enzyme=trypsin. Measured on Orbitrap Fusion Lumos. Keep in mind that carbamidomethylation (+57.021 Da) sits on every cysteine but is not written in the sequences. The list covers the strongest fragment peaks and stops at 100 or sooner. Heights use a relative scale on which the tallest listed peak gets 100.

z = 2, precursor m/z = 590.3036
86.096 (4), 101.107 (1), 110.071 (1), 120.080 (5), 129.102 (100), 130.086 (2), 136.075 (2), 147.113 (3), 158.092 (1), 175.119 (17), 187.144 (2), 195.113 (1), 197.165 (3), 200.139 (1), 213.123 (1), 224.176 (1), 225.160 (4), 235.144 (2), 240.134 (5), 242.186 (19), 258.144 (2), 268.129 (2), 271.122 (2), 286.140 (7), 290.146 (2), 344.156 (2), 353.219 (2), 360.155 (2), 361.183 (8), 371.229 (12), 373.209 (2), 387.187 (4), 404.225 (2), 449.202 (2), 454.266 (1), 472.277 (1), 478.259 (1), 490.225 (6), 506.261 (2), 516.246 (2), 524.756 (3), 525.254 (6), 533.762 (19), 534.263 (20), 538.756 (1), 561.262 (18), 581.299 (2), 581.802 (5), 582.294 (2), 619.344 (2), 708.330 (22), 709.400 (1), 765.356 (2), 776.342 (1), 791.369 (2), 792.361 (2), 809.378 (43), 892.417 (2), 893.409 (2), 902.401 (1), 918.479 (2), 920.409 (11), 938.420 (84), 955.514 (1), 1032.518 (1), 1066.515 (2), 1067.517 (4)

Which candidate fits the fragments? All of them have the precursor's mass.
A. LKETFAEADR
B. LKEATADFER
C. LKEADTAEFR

Candidate A. How many b and y ions match? 14 for A, 7 for B and 7 for C.

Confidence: 0.99
Annotated peaks: 938.42 = y8 | 809.38 = y7 | 708.33 = y6 | 534.26 = y9++ iso1 | 242.19 = b2 | 533.76 = y9++ | 561.26 = y5 | 175.12 = y1 | 371.23 = b3 | 920.41 = y8-H2O | 361.18 = y3 | 490.23 = y4 | 120.08 = F immonium | 240.13 = internal KE-H2O | 86.10 = L/I immonium | 225.16 = b2-NH3 | 524.76 = y9-H2O++ | 353.22 = b3-H2O | 1066.52 = y9 | 581.30 = prec-H2O++ | 258.14 = internal KE | 290.15 = y2 | 619.34 = b5 | 791.37 = y7-H2O | 449.20 = internal ETFA | 506.26 = internal KETF | 344.16 = y3-NH3 | 472.28 = b4 | 158.09 = y1-NH3 | 224.18 = b2-H2O | 101.11 = K immonium | 454.27 = b4-H2O